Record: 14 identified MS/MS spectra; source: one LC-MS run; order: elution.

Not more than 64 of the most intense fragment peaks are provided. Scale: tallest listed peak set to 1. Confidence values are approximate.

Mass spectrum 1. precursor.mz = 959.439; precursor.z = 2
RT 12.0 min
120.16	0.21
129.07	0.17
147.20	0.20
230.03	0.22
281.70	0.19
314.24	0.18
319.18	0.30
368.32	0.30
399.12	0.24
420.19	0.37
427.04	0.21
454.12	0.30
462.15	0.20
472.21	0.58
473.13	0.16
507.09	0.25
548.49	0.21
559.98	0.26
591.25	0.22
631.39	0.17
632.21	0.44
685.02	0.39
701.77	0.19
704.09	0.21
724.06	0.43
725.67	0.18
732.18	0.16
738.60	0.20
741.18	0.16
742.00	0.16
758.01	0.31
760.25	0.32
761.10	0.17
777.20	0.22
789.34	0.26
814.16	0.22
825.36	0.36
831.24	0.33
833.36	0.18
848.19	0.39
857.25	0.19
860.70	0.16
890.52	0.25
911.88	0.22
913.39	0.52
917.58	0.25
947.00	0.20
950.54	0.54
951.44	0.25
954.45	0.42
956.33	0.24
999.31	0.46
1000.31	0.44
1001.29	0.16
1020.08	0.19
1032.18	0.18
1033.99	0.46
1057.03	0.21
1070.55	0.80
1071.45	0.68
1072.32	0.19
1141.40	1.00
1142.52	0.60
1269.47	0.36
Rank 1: FGNTSAAQAASSSGSSSTTAK
How sure: almost certain, 99%
Peak identities:
129.07 y1-H2O
147.20 y1
319.18 y3 or b3
420.19 y4 or b4
507.09 b5 or y5
631.39 b7-H2O
632.21 b7-NH3
760.25 b8-NH3
761.10 b8-NH3 M+1
777.20 b8
825.36 y9
831.24 b9-NH3
848.19 b9
950.54 parent-H2O++
999.31 y11
1070.55 y12
1071.45 y12 M+1
1141.40 y13
1142.52 y13 M+1
1269.47 y14

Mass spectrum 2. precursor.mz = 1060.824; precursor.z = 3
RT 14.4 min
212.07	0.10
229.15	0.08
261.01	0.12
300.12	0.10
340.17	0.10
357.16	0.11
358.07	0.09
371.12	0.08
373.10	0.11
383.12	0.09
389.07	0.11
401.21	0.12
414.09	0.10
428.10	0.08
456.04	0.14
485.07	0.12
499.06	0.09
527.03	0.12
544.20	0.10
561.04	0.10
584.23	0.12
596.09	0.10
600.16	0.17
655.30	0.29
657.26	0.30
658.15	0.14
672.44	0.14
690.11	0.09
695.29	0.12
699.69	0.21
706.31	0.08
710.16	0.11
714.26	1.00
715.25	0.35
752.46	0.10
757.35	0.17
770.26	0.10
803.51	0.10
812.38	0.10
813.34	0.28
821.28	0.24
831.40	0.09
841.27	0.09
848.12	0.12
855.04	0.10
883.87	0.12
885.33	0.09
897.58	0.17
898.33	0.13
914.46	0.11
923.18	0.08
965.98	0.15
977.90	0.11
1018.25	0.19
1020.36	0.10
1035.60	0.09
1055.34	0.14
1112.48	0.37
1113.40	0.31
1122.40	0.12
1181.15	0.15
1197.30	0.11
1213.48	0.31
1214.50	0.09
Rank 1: FGGPNAQNQNQNQNQNGGVTGGGGAVGGPNQNK
How sure: highly likely, 90%
Peak identities:
261.01 y2
371.12 y3-H2O
389.07 y3
544.20 b6
600.16 y5
657.26 y6
658.15 y6 M+1
714.26 y7
715.25 y7 M+1
813.34 y8
914.46 b9
1112.48 y13
1113.40 y13 M+1
1213.48 y14
1214.50 y14 M+1

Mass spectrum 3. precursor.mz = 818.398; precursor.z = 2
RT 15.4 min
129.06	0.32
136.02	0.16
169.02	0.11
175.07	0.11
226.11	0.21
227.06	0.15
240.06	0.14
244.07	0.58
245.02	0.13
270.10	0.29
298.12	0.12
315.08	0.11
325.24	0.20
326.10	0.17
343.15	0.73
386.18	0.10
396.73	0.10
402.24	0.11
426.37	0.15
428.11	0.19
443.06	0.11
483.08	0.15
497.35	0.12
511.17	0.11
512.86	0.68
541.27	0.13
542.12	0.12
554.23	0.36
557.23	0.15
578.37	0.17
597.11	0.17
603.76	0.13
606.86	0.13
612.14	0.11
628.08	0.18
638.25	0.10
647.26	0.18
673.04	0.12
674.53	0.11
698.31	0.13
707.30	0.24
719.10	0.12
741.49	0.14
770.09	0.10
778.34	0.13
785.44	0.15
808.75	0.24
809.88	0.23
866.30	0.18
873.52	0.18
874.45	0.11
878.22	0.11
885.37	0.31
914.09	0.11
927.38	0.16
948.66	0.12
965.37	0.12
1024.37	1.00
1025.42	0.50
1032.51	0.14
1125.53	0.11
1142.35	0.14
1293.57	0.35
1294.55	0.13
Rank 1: QDVPATPPSDAEPSPK
How sure: almost certain, 98%
Peak identities:
129.06 y1-H2O
226.11 b2-H2O or y2-H2O
244.07 y2 or b2
315.08 a3
343.15 b3
428.11 y4
483.08 a5
511.17 b5
512.86 y10++
554.23 y11-H2O++
557.23 y5
612.14 b6
628.08 y6
647.26 y13++
927.38 y9
1024.37 y10
1025.42 y10 M+1
1125.53 y11
1293.57 y13
1294.55 y13 M+1

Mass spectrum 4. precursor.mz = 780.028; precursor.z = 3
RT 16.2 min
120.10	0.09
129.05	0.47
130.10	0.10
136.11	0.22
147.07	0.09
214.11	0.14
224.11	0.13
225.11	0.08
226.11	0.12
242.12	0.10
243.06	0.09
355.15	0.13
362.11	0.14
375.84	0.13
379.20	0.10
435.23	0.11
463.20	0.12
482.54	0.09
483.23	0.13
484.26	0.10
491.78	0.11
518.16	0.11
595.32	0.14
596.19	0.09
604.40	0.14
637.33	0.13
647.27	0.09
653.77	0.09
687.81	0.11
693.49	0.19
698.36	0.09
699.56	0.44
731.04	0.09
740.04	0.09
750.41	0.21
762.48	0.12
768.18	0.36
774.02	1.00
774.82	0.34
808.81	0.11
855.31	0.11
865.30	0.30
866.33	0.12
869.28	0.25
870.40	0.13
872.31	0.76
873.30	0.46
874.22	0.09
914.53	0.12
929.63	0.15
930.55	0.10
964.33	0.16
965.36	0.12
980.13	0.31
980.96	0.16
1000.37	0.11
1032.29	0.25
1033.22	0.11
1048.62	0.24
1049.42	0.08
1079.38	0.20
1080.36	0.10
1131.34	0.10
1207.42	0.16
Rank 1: GTSHQSAAEYVQDVDLSSC[+57.0215]KR
How sure: almost certain, 99%
Peak identities:
435.23 b9++
463.20 y3
604.40 y10++
637.33 y5
653.77 y11++
687.81 b13++
750.41 y6
774.02 parent-H2O+++
865.30 y7
866.33 y7 M+1
869.28 b9
870.40 b9 M+1
914.53 y16++
964.33 y8
965.36 y8 M+1
1032.29 b10
1033.22 b10 M+1
1079.38 y9
1080.36 y9 M+1
1131.34 b11
1207.42 y10

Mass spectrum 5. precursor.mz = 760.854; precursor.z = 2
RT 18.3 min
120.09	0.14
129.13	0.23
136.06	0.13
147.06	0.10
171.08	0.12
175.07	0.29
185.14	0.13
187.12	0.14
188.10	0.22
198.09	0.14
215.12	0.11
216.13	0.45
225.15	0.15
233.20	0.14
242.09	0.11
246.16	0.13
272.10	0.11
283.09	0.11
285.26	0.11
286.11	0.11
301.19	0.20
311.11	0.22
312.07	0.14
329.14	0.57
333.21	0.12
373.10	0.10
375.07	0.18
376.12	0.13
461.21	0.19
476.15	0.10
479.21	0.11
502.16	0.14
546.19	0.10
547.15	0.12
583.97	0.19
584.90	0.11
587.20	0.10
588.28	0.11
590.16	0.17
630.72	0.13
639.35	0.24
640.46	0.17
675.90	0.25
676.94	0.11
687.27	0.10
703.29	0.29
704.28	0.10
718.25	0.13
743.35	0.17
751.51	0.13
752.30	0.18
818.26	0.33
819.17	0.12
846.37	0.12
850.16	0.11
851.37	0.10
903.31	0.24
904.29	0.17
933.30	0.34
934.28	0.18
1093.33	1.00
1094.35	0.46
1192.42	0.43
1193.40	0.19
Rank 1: NTLVC[+57.0215]DDLEQGTR
How sure: almost certain, 99%
Peak identities:
175.07 y1
188.10 a2
198.09 b2-H2O
216.13 b2
301.19 a3
311.11 b3-H2O
329.14 b3
333.21 y3
461.21 y4
547.15 y9++
588.28 b5
590.16 y5
703.29 y6
704.28 y6 M+1
818.26 y7 or b7
903.31 a8
933.30 y8
934.28 y8 M+1
1093.33 y9
1094.35 y9 M+1
1192.42 y10
1193.40 y10 M+1

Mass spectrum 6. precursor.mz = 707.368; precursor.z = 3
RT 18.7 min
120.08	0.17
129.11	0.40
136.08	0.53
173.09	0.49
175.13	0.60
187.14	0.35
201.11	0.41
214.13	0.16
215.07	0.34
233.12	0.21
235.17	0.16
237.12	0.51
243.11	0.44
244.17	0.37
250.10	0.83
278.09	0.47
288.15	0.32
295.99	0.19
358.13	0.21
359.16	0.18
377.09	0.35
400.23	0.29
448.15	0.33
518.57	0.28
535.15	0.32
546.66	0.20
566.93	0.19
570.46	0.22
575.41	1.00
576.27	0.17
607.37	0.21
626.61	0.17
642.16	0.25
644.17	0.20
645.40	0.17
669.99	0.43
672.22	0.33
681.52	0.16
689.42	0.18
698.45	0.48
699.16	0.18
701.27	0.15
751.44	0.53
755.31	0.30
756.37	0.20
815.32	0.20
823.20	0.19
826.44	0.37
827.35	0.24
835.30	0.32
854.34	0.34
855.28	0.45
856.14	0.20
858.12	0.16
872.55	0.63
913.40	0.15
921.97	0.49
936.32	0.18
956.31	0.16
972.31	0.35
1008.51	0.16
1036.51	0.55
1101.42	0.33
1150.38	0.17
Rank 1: NYVNQYSTNPIALNKPQR
How sure: almost certain, 99%
Peak identities:
136.08 imm Y
175.13 y1
250.10 a2
278.09 b2
377.09 b3
400.23 y3
626.61 y11++
669.99 y12++
751.44 y13++
755.31 y6
815.32 y14++
826.44 y7
827.35 y7 M+1
872.55 y15++
921.97 y16++
1036.51 y9

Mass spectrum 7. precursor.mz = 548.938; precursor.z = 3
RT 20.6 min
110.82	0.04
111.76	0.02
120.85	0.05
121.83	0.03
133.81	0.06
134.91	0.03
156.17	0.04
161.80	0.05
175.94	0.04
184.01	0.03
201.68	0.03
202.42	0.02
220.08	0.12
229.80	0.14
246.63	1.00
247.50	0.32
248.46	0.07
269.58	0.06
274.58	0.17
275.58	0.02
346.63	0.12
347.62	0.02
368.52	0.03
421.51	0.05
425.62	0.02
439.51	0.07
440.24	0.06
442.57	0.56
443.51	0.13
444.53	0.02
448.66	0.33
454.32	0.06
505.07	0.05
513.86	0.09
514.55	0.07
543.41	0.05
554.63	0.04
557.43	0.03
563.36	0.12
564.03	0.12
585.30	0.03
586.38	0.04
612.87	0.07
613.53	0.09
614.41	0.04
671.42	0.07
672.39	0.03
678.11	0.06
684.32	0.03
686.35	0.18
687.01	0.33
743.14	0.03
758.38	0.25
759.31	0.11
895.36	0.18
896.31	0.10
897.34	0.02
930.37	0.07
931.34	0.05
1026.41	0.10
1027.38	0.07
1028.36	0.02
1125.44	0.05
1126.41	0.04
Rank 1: C[+57.0215]IFVVMHSNDPVAR
How sure: almost certain, 99%
Peak identities:
442.57 y4
443.51 y4 M+1
448.66 y8++
513.86 y9++
557.43 y5
563.36 y10++
612.87 y11++
671.42 y6
672.39 y6 M+1
686.35 y12++
743.14 y13++
758.38 y7
759.31 y7 M+1
895.36 y8
896.31 y8 M+1
1026.41 y9
1027.38 y9 M+1

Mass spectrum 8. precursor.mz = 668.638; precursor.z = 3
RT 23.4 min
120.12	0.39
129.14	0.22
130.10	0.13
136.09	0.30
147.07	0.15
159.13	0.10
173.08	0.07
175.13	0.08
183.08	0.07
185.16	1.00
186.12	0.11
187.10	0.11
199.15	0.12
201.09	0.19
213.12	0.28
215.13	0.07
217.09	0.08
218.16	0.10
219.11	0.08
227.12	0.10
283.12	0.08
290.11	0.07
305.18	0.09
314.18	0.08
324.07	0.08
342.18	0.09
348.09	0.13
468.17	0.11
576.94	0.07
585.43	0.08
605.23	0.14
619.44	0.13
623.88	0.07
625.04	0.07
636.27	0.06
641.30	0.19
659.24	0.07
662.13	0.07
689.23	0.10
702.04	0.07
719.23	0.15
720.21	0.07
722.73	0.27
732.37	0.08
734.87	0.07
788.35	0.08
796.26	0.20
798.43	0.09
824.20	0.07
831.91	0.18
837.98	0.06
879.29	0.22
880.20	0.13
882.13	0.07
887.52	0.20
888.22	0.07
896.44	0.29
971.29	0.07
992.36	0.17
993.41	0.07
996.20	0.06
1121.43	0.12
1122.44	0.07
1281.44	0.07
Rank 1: VIEAFYC[+57.0215]ELC[+57.0215]NHYSAK
How sure: almost certain, 99%
Peak identities:
120.12 imm F
136.09 imm Y
147.07 y1
185.16 a2
201.09 y2-NH3
213.12 b2
218.16 y2
305.18 y3
314.18 a3
324.07 b3-H2O
342.18 b3
468.17 y4
605.23 y5
641.30 y10++
719.23 y6
720.21 y6 M+1
722.73 y11++
796.26 y12++
831.91 y13++
879.29 y7
880.20 y7 M+1
887.52 y14-H2O++
896.44 y14++
992.36 y8
993.41 y8 M+1
1121.43 y9
1122.44 y9 M+1
1281.44 y10

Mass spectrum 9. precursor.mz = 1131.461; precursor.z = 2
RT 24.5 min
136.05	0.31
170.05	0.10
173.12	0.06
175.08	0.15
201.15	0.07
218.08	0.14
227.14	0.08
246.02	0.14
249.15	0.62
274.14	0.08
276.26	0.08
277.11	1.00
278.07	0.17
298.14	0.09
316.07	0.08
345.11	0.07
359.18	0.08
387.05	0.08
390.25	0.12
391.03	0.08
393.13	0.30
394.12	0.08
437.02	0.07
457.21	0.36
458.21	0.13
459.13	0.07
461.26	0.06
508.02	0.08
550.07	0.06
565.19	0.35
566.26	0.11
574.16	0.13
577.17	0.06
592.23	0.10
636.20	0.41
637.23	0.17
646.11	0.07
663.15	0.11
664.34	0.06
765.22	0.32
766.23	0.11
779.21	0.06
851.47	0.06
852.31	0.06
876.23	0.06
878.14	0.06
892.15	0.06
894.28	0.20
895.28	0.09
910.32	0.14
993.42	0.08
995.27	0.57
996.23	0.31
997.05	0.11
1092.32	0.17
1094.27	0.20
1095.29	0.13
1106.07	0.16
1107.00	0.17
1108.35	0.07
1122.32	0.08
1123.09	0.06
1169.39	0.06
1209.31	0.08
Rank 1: YLLSDAC[+57.0215]DDDVTEEAGDSMR
How sure: almost certain, 99%
Peak identities:
175.08 y1
249.15 a2
277.11 b2
390.25 b3
393.13 y3
394.12 y3 M+1
508.02 y4
565.19 y5
566.26 y5 M+1
574.16 b5-H2O
592.23 b5
636.20 y6
637.23 y6 M+1
663.15 b6 or y12++
765.22 y7
766.23 y7 M+1
876.23 y8-H2O
894.28 y8
895.28 y8 M+1
910.32 a8
993.42 y18++
995.27 y9
996.23 y9 M+1
1122.32 parent-H2O++
1209.31 y11

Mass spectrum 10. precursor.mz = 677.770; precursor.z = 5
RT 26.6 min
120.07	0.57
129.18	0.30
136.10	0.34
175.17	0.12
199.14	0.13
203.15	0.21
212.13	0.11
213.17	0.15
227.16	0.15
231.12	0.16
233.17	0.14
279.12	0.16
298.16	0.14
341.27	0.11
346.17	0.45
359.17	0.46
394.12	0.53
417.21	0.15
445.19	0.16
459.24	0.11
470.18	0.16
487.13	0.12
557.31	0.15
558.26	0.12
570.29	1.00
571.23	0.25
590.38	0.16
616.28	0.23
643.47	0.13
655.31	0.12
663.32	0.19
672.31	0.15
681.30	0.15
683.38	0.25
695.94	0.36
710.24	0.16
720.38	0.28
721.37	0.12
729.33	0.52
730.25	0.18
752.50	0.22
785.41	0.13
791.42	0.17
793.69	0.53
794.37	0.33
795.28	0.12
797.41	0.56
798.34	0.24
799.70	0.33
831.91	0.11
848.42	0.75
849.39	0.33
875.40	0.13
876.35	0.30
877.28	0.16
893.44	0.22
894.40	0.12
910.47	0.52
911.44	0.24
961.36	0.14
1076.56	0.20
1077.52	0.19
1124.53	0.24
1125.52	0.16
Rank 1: ELKPNVLVIPEAYTKPHPSAPNLFIEQPDK
How sure: highly likely, 90%
Peak identities:
120.07 imm F
136.10 imm Y
341.27 b6++
359.17 y3
470.18 y4-NH3
487.13 y4
616.28 y5
663.32 b6-H2O
681.30 b6
729.33 y6
730.25 y6 M+1
794.37 b7
795.28 b7 M+1
797.41 y14++
799.70 b22+++
848.42 b15++
875.40 b8-H2O
876.35 y7
877.28 y7 M+1
893.44 b8
894.40 b8 M+1

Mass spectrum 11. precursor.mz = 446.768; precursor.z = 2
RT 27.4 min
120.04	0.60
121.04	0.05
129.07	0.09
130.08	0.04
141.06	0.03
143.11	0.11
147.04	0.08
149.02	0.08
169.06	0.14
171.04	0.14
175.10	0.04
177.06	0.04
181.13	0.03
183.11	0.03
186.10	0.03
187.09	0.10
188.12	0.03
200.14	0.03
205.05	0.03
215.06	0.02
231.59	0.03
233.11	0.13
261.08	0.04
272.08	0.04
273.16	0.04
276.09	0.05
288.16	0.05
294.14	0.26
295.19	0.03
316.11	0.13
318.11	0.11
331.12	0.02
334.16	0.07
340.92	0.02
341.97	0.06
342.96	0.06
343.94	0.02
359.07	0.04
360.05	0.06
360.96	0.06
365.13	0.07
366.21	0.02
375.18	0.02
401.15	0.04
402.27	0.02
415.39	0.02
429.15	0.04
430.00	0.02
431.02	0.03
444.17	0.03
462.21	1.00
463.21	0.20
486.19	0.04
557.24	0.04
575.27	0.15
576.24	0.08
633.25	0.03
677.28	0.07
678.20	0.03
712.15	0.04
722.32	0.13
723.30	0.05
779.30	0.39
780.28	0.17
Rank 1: LGFLPAFK
How sure: almost certain, 99%
Peak identities:
120.04 imm F
129.07 y1-H2O
143.11 a2
147.04 y1
171.04 b2
276.09 y2-H2O
294.14 y2
318.11 b3
365.13 y3
366.21 y3 M+1
462.21 y4
463.21 y4 M+1
575.27 y5
722.32 y6
723.30 y6 M+1
779.30 y7
780.28 y7 M+1

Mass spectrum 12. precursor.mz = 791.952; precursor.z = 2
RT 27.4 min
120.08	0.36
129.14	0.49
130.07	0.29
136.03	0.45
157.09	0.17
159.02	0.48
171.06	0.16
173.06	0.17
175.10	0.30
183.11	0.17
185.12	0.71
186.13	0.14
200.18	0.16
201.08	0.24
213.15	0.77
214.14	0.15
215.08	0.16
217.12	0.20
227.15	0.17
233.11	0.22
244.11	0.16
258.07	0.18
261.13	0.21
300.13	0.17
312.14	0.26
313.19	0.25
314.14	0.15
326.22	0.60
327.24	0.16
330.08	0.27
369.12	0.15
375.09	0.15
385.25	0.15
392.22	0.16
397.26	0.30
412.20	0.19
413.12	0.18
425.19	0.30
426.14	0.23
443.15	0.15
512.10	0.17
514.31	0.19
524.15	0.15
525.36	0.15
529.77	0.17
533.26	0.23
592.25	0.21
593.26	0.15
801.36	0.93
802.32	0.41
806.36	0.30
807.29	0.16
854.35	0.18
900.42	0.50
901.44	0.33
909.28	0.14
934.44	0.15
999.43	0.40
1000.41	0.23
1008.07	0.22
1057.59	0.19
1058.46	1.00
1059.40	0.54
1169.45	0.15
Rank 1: LVIAQPNNSISWLK
How sure: highly likely, 90%
Peak identities:
129.14 y1-H2O
159.02 imm W
185.12 a2
213.15 b2
326.22 b3
397.26 b4
525.36 b5
529.77 y9++
533.26 y4
1058.46 y9
1059.40 y9 M+1

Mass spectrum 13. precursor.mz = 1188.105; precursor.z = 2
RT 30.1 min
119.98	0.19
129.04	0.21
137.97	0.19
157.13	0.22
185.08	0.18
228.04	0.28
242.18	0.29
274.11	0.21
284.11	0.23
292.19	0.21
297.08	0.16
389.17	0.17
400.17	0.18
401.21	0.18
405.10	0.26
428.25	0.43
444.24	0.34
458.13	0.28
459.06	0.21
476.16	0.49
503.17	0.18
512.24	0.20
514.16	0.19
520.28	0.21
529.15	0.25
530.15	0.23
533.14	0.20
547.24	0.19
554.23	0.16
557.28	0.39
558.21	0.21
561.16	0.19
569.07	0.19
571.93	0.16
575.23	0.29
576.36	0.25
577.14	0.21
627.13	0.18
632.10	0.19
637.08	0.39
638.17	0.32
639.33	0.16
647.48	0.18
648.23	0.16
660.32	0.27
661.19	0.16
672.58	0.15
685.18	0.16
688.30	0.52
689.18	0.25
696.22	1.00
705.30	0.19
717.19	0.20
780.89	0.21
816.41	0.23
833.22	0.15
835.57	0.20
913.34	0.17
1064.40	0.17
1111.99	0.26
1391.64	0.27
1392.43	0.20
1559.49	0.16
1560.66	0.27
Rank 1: AIVGSFLQPAPPPYANDGEYIR
How sure: highly likely, 90%
Peak identities:
119.98 imm F
157.13 a2 or y1-H2O
185.08 b2
284.11 b3
400.17 a5
428.25 b5
547.24 a6
557.28 b6-H2O
575.23 b6
637.08 y5
660.32 a7
688.30 b7
689.18 b7 M+1
696.22 y12++
816.41 b8
913.34 b9
1391.64 y12

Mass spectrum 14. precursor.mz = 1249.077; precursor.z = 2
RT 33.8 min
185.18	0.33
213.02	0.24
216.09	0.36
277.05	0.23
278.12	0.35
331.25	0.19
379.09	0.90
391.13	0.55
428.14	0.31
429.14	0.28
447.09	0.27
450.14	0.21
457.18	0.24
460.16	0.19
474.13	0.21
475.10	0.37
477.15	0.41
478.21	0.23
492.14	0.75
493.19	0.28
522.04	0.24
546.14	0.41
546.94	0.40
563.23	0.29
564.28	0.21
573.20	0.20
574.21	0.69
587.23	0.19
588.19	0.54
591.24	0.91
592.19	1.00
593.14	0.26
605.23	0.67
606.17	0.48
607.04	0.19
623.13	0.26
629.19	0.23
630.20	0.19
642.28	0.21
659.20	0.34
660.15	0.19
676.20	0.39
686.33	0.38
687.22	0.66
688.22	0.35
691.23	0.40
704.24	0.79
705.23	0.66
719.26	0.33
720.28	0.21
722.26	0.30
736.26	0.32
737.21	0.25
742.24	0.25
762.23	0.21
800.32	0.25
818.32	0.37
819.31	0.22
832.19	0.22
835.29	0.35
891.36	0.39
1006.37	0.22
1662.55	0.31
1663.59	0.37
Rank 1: LVTNYLMPSEDDIDEAVDQMAK
How sure: almost certain, 99%
Peak identities:
185.18 a2
213.02 b2
428.14 b4
460.16 y4-NH3
477.15 y4
563.23 a5
573.20 b5-H2O
574.21 b5-NH3 or y5-H2O
591.24 b5
592.19 y5
593.14 y5 M+1
686.33 b6-H2O
687.22 b6-NH3
688.22 b6-NH3 M+1
691.23 y6
704.24 b6
762.23 y7
818.32 b7-NH3
819.31 b7-NH3 M+1
835.29 b7
891.36 y8
1006.37 y9
1662.55 y15
1663.59 y15 M+1

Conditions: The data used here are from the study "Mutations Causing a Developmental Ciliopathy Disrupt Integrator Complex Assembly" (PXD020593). Species in the dataset: Drosophila melanogaster and Homo sapiens. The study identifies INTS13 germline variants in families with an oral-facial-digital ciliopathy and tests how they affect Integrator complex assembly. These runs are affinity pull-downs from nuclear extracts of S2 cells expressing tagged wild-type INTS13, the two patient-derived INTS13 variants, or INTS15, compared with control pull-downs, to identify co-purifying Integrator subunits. Digested with trypsin. The instrument used was Orbitrap Fusion. Fragment masses are of low resolution, good to about 0.5 m/z.